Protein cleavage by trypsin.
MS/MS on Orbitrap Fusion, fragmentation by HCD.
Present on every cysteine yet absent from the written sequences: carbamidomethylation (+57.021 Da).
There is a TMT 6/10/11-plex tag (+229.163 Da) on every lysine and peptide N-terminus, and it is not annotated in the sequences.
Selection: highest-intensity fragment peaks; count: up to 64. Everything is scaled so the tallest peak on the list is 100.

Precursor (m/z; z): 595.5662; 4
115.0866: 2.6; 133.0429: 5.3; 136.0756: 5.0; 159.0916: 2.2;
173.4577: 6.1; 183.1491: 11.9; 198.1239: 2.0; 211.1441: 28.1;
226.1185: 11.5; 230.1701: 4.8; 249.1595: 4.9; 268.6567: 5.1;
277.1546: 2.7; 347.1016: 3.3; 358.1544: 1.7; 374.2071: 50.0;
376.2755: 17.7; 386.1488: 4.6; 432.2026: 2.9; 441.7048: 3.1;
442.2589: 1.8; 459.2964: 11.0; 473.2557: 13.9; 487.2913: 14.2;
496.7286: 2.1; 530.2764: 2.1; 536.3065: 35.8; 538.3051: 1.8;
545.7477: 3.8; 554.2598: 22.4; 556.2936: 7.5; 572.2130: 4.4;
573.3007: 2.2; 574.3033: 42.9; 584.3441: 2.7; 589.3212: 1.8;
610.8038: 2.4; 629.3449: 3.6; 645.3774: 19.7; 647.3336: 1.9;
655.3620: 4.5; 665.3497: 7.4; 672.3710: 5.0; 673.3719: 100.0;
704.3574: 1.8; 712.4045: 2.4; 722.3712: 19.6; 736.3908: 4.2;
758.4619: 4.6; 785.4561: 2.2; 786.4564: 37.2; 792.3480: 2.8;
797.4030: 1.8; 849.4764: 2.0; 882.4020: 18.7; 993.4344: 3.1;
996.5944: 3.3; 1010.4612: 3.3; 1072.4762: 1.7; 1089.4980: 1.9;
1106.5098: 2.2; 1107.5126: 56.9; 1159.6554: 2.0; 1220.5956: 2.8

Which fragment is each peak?
- y1, 376.2755
- y2, 536.3065
- y2++, 268.6567
- y3, 665.3497
- y4, 722.3712
- y5, 882.4020
- y5++, 441.7048
- y6, 1010.4612
- y7, 1107.5126
- y7++, 554.2598
- y8, 1220.5956
- y8++, 610.8038
- y11++, 797.4030
- b3, 473.2557
- b4, 574.3033
- b5, 673.3719
- b6, 786.4564
- b8, 996.5944
- b9, 1159.6554
- y3-H2O, 647.3336
- y4-H2O, 704.3574
- y6-NH3, 993.4344
- y6-H2O++, 496.7286
- y7-H2O, 1089.4980
- y7-NH3++, 545.7477
- b4-H2O, 556.2936
- b5-H2O, 655.3620
- a5, 645.3774
- a6, 758.4619
- internal IP-CO, 183.1491
- internal PQ-CO, 198.1239
- internal IP, 211.1441
- internal PQ, 226.1185
- internal LY-CO, 249.1595
- internal LY, 277.1546
- internal CGE, 347.1016
- internal PLY, 374.2071
- internal PQC, 386.1488
- internal IPLY, 487.2913
- internal PQCGE, 572.2130
- internal PLYIP, 584.3441
- internal PLYIPQ, 712.4045
- Imm-C(cam), 133.0429
- Imm-Y, 136.0756
- tag ion, 230.1701

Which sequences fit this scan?
AGDTVIPLYIPQCGECK (high, 99%)

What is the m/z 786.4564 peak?
The ion at m/z 786.4564 is b6, corresponding to the first 6 residues (AGDTVI), charge 1+.

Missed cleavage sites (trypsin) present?
None were missed.

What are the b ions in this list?
b3, b4, b5, b6, b8 and b9.

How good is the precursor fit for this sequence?
Theory gives m/z 595.5668; the error is then -1.0 ppm.